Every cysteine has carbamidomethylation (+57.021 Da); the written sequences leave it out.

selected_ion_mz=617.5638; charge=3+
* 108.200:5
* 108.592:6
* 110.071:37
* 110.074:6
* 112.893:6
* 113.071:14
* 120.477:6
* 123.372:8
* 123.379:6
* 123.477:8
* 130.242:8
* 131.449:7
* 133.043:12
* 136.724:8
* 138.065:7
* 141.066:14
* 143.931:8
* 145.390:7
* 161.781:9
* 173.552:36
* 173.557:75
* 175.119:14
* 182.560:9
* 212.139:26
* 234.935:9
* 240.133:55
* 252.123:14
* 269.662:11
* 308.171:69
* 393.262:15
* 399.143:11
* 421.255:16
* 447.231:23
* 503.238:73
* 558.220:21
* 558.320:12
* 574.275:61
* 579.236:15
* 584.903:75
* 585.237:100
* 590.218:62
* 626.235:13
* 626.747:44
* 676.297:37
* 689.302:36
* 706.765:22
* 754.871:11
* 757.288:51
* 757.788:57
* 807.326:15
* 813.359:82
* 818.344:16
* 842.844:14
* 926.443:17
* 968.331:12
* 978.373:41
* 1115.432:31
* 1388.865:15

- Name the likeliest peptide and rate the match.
  S[Phospho]AVTCHHCEDAPCAR 99%

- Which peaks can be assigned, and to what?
  - 110.071: immonium H
- 133.043: immonium C(cam)
- 141.066: b2-98
- 175.119: y1
- 240.133: b3-98
- 252.123: y4^2
- 399.143: int TCH
- 503.238: y4
- 558.220: y9^2
- 574.275: y5
- 584.903: precursor-98^3
- 585.237: precursor-98^3 M+1
- 590.218: b10-98^2
- 626.747: y10^2
- 689.302: y6
- 706.765: y11^2
- 757.288: y12^2
- 757.788: y12^2 M+1
- 818.344: y7
- 978.373: y8
- 1115.432: y9

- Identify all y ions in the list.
  y1, y4, y5, y6, y7, y8, y9, y10, y11 and y12.

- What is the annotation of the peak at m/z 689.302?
  You are looking at y6 at m/z 689.302, which corresponds to the last 6 residues (DAPCAR), charge 1+.

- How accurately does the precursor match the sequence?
  The error is 0.0 ppm, given a calculated m/z of 617.5638.